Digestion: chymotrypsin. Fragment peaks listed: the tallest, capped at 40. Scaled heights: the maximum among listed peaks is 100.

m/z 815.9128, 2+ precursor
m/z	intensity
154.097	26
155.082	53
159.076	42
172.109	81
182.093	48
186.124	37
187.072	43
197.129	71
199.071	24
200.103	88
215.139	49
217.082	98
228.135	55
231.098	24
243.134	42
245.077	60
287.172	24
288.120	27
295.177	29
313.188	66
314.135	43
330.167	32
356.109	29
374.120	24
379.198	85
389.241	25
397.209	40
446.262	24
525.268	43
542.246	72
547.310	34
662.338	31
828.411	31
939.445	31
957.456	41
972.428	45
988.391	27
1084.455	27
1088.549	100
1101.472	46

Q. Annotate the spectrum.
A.
  389.241 y(3)
  446.262 y(4)
  547.310 y(5)
  662.338 y(6)
  1088.549 y(10)
  200.103 b(2)
  313.188 b(3)
  243.134 y(2)-H2O
  182.093 b(2)-H2O
  295.177 b(3)-H2O
  397.209 b(4)-NH3
  525.268 b(5)-H2O
  172.109 a(2)
  287.172 int(TGK)
  314.135 int(EPS)
  330.167 int(SEL)
  542.246 int(PSELD)

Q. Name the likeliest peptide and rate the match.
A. QALTEPSELDTGKEL, probability 99%

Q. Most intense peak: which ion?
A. The m/z 1088.549 peak is y(10), meaning the last 10 residues (PSELDTGKEL), charge 1+.

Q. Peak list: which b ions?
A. b2 and b3.

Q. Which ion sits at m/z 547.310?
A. The peak at m/z 547.310 is assigned to y(5), which represents the last 5 residues (TGKEL), charge 1+.